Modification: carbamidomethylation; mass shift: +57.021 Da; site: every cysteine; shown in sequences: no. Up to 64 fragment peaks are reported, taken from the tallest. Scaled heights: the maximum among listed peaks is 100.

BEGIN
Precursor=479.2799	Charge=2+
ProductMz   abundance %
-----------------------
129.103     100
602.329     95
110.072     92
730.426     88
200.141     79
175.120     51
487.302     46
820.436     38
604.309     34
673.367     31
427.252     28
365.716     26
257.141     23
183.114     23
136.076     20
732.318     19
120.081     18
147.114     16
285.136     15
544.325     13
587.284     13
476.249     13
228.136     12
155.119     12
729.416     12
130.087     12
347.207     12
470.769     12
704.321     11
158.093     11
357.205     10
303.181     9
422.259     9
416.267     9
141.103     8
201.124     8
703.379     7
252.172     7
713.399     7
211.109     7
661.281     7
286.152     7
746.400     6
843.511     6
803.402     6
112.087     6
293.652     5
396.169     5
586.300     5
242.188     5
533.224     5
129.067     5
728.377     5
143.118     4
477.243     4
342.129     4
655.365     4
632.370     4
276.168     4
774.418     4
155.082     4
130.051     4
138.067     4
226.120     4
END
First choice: NLKDAIQR
Reliability: very strong, 99%
Calculated monoisotopic mass: 956.5403 Da
Precursor error: +5.1 ppm
Share of listed intensity explained: 42%
Backbone bonds with an ion: 7 of 7
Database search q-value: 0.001
Protein's organism: Homo sapiens
Precursor neutral mass: 956.545 Da
Marked peaks: 112.09 [immonium R-NH3] | 158.09 [y1-NH3] | 175.12 [y1] | 200.14 [a2] | 211.11 [b2-NH3] | 228.14 [b2] | 242.19 [internal LK] | 286.15 [y2-NH3] | 303.18 [y2] | 357.21 [y6-NH3^2] | 365.72 [y6^2] | 416.27 [y3] | 422.26 [y7^2] | 470.77 [prec-NH3^2] | 487.30 [y4] | 602.33 [y5] | 713.40 [y6-NH3] | 730.43 [y6] | 843.51 [y7]

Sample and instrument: The biological material was derived from Homo sapiens. Sample details: material: integrin adhesion complexes from keratinocytes; time: 72 h culture; extract: DTBP-crosslinked integrin adhesion complex isolation, in-gel trypsin digestion. Protease used: trypsin. The spectra were recorded on Q Exactive HF.